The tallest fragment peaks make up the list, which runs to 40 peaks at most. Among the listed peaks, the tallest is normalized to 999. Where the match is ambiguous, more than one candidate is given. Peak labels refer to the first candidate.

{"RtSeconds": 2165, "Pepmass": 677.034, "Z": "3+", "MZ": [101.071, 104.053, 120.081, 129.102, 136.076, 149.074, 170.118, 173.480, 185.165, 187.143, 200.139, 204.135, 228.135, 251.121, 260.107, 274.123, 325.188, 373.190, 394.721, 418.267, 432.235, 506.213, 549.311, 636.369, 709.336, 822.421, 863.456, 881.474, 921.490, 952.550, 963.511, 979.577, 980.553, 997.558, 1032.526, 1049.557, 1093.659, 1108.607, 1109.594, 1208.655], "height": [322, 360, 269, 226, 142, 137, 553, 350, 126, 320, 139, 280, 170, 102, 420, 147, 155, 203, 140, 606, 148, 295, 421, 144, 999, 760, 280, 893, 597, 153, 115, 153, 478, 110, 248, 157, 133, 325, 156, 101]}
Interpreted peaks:
* 709.336 = y5
* 881.474 = b9
* 822.421 = y6
* 418.267 = y3
* 921.490 = y7
* 980.553 = b10
* 549.311 = y4
* 104.053 = M immonium
* 1108.607 = b11
* 101.071 = Q immonium
* 506.213 = int(C[+57.0215]MK[+86.0368])
* 204.135 = y2
* 863.456 = b9-H2O
* 1032.526 = y8-NH3
* 129.102 = y1-H2O
* 373.190 = int(VIC[+57.0215])
* 228.135 = int(LN)
* 1049.557 = y8
* 325.188 = int(PLN)
* 952.550 = a10
* 274.123 = int(IC[+57.0215])
* 636.369 = b6
* 200.139 = int(LN-CO)
* 963.511 = b10-NH3
Call: IPTPLNTSGVQVIC[+57.0215]MK[+86.0368]GK, probability 90%
Chemical formula: C88H153N23O27S2; Intensity explained: 72%; Bond coverage: 9 of 17; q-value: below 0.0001; Source protein: AP-2 complex subunit mu (Ap2m1, P84091); Residues: 324-341; Neutral mass: 2028.080 Da; Stretches of unproven order: I1-N6, T7-G9, G17-K18

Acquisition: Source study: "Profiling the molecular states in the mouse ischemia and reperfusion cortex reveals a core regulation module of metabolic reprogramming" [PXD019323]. The biological source of the sample is Mus musculus. Enzyme used for proteolysis: trypsin. The peptide ions were fragmented by HCD; the mass spectrometer was Q Exactive Plus.